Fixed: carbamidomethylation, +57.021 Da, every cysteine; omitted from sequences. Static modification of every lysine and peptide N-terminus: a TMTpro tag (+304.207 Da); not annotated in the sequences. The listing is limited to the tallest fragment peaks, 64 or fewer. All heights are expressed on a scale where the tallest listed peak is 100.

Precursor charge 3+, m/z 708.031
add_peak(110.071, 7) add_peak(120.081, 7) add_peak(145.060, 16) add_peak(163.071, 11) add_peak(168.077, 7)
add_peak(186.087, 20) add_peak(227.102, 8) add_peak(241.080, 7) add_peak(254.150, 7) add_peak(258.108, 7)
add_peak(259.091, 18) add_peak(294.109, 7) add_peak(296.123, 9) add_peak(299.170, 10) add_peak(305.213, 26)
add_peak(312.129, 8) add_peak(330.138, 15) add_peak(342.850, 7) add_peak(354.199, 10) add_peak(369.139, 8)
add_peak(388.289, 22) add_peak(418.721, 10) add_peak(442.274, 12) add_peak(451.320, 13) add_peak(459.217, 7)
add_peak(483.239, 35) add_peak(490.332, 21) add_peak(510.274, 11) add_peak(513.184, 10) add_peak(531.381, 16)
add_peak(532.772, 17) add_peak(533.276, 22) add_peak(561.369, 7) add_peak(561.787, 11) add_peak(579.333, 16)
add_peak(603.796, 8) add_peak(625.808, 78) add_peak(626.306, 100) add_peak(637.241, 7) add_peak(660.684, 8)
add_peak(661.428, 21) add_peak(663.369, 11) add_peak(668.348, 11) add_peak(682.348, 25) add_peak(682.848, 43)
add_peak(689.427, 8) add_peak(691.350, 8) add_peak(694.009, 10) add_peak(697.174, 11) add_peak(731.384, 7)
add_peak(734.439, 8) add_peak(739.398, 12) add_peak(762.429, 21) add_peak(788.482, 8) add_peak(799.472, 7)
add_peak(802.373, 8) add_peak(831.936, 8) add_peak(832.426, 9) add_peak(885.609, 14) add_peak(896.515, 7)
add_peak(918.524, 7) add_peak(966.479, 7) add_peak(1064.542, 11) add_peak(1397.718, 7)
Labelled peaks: 163.07 is y2, 442.27 is b1, 579.33 is b2, 354.20 is b3^2, 418.72 is b4^2, 483.24 is b5^2, 1064.54 is b6, 532.77 is b6^2, 625.81 is b8^2, 682.35 is b9^2, 145.06 is y2-18, 330.14 is y4-18, 299.17 is internal-LGQ, 110.07 is Imm-H, 305.21 is tag ion, 533.28 is b6^2+i, 626.31 is b8^2+i
Possible peptides:
1. HHQEEVGELLGQIQGSG, very strong, 99%
Modified residues: only the fixed ones
Elemental formula: C84[13C]7H145N25[15N]2O31
Monoisotopic mass: 2121.0775 Da
Bond coverage: 9 of 16
Species: Homo sapiens
Observed mass: 2121.071 Da
Residues the ladder does not order: G7-E8, L10-G15, S16-G17

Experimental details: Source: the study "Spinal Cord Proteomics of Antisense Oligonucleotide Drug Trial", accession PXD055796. Species of origin: Homo sapiens. The sample: run type: fraction series; material: spinal cord tissue; extract: high-pH reversed-phase peptide fraction; fraction: 55. For digestion, trypsin was used. Spectra were acquired by HCD fragmentation; the instrument was Orbitrap Astral.